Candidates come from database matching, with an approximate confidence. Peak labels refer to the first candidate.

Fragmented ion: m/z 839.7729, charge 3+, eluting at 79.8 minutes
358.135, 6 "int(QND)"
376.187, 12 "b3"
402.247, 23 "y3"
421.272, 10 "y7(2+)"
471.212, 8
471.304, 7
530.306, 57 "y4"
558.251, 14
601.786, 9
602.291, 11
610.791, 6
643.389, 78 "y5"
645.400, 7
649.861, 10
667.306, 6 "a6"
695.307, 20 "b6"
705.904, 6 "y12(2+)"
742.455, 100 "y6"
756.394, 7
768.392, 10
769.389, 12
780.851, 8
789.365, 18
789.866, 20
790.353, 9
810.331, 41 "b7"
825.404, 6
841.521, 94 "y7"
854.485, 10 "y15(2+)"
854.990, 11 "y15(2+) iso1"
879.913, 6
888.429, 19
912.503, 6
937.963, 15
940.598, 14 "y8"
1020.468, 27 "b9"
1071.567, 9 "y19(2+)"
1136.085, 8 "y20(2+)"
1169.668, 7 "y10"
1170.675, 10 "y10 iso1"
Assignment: VFEN(deam)GFDPLSLQNDVVVLQLNR
Estimated confidence: 95%
Also possible: none close
Intensity explained: 73% | From protein: Elastase, neutrophil expressed (ELANE, G3MWP1) | Protein positions: 104-125 | Organism: Bos taurus | Precursor neutral mass: 2516.297 Da

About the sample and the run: Material from Bos taurus was analysed. Sample conditions: material: feces; setting: rewilded free-ranging herd, forest and coastal foraging; extract: microbial cell protein, in-gel tryptic digest. Peptides were generated by digestion with trypsin. Recorded on timsTOF Pro.